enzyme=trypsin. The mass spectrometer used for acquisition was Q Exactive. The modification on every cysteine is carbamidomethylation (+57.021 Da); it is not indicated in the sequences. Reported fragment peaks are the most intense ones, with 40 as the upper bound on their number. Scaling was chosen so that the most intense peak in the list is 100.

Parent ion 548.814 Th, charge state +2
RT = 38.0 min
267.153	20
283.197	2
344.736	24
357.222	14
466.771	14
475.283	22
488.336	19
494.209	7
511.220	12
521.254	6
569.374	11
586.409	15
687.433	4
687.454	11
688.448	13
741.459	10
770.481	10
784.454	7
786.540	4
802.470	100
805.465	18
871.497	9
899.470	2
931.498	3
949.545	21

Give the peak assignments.
| m/z | ion |
|---|---|
| 267.153 | a2 |
| 357.222 | y3-NH3 |
| 466.771 | y8-NH3^2+ |
| 475.283 | y8^2+ |
| 511.220 | b4 |
| 569.374 | y5-NH3 |
| 586.409 | y5 |
| 687.454 | y6 |
| 784.454 | y7-H2O |
| 802.470 | y7 |
| 949.545 | y8 |

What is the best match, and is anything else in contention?
FFDTVLAKR [99%]